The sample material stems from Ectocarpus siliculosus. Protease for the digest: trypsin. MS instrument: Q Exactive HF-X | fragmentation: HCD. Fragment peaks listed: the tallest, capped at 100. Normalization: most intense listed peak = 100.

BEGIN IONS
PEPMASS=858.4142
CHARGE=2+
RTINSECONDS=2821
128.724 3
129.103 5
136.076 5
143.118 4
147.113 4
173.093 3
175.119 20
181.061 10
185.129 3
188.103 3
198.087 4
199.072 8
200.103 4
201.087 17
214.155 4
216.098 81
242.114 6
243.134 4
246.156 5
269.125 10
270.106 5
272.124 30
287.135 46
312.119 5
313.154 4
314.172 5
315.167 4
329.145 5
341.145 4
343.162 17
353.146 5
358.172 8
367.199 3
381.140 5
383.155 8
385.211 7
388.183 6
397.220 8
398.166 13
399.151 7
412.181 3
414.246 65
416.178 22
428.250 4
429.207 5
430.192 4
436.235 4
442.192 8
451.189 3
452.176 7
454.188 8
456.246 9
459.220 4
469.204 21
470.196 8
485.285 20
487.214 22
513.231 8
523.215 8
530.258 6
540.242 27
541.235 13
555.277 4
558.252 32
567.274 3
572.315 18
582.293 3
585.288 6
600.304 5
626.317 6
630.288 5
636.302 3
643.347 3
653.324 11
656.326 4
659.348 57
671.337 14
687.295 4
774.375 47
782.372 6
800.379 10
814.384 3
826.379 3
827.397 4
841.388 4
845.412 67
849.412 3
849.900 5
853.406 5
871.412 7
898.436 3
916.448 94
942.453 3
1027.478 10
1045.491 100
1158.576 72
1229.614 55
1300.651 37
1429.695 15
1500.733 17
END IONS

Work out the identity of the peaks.
175.12 y1 +R; 246.16 y2 +A; 414.25 y4 +PA; 485.29 y5 +A; 572.32 y6 +S; 659.35 y7 +S; 774.38 y8 +D; 845.41 y9 +A; 916.45 y10 +A; 1045.49 y11 +E; 1158.58 y12 +L; 1229.61 y13 +A; 1300.65 y14 +A; 1429.70 y15 +E; 1500.73 y16 +A; 216.10 b2 +SQ; 287.14 b3 +A; 416.18 b4 +E; 487.21 b5 +A; 558.25 b6 +A; 671.34 b7 +L; 800.38 b8 +E; 871.41 b9 +A; 942.45 b10 +A; 397.22 y4-NH3; 827.40 y9-H2O; 898.44 y10-H2O; 1027.48 y11-H2O; 198.09 b2-H2O; 199.07 b2-NH3; 269.13 b3-H2O; 270.11 b3-NH3; 398.17 b4-H2O; 399.15 b4-NH3; 469.20 b5-H2O; 540.24 b6-H2O; 653.32 b7-H2O; 782.37 b8-H2O; 853.41 b9-H2O; 188.10 a2; 388.18 a4; 459.22 a5; 530.26 a6; 849.41 p-H2O++; 849.90 p-NH3++; 173.09 internal AE-CO; 185.13 internal AL; 200.10 internal QA; 201.09 internal AE; 243.13 internal LE; 272.12 internal AEA; 314.17 internal ALE; 329.15 internal QAE; 343.16 internal AEAA; 385.21 internal EAAL

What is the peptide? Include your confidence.
SQAEAALEAADSSAPAAR (prob. 99%)

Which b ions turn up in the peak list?
b2, b3, b4, b5, b6, b7, b8, b9 and b10.

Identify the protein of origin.
Mitochondrial Processing Peptidase alpha subunit (MPP, D8LCU2), residues 249 to 266.

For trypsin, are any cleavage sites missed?
No, none.